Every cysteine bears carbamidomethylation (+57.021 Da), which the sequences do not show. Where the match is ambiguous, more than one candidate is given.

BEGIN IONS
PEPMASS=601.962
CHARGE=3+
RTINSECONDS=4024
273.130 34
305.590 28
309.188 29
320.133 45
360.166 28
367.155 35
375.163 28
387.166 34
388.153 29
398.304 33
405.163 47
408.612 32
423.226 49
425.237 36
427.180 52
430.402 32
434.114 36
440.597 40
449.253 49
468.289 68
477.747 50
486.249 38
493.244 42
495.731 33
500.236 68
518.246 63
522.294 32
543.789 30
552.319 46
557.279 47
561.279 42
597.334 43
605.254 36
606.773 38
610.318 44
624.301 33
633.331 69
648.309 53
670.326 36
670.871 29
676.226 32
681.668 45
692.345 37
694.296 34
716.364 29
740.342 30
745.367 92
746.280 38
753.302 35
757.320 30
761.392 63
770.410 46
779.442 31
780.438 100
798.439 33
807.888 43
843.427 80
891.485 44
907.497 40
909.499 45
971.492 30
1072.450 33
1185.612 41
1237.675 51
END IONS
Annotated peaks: 468.29: y4+, 477.75: y8-NH3++, 486.25: y8++, 597.33: y5+, 692.35: y12-H2O++, 843.43: y7+, 907.50: y8-CH4SO+, 971.49: y8+, 1185.61: y10+
Match: DSLSTDTLQM(ox)VEAHIK (0.90)
Modified residues: oxidation on M10; Chemical formula: C75H126N20O29S; Intensity explained: 16%; Backbone bonds with an ion: 5 of 15; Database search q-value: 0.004; From protein: Cholesteryl ester transfer protein (CETP, A0A673XJX3); Protein positions: 413-428; Residues whose order the peaks leave open: D1-D6, T7-L8, M10-V11, A13-K16

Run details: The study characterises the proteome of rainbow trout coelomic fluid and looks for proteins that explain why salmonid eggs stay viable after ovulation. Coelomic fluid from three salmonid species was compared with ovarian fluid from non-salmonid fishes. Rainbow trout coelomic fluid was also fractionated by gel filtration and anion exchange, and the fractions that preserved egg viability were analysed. Proteins were cut into peptides with trypsin. Instrument for these spectra: timsTOF Pro.